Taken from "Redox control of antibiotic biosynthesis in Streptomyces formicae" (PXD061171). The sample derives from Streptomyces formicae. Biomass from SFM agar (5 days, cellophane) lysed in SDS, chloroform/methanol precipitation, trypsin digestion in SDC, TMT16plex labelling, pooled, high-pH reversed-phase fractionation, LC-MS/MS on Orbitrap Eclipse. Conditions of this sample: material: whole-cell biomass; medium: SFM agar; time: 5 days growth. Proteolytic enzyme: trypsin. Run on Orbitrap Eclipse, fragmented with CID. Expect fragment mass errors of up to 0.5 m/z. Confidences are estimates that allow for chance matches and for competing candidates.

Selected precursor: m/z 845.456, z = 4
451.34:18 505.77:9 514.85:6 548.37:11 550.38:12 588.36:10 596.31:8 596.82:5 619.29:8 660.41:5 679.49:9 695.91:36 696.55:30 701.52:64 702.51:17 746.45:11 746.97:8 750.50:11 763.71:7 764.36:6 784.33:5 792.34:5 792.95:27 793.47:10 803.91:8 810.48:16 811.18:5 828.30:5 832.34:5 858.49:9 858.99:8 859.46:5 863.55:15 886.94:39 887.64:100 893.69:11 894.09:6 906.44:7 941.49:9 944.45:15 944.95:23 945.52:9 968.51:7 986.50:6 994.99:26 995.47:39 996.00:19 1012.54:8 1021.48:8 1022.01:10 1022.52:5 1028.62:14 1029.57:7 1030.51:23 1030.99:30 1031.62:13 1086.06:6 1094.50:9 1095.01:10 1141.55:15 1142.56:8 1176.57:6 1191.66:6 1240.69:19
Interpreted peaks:
* 588.36 = b3
* 695.91 = b10(2+)
* 701.52 = b4
* 702.51 = b4 M+1
* 858.49 = y16(2+)
* 886.94 = y17(2+)
* 893.69 = y25(3+)
* 944.95 = y18(2+)
* 968.51 = y9
* 995.47 = y19(2+)
* 1028.62 = b7
* 1029.57 = b7 M+1
* 1030.99 = y20(2+)
* 1095.01 = y21(2+)
* 1191.66 = b8
* 1240.69 = y23(2+)
Proposed sequence: [+304.2071]-AVLLPTEYQATDGPLPVLLDPYGGPHGQR (prob. 90%)
Modifications: a TMTpro tag on the N-terminus
Elemental formula: C148[13C]7H241N37[15N]2O45
Calculated monoisotopic mass: 3377.7944 Da
Explained intensity: 37%
Protein: Putative peptidase (KY5_5229c, A0A291QFF3)
Protein's organism: Streptomyces formicae
Precursor neutral mass: 3377.795 Da
Termini: one end was not made by the enzyme
Stretches of unproven order: A1-L3, P5-T6, P14-D20, P21-R29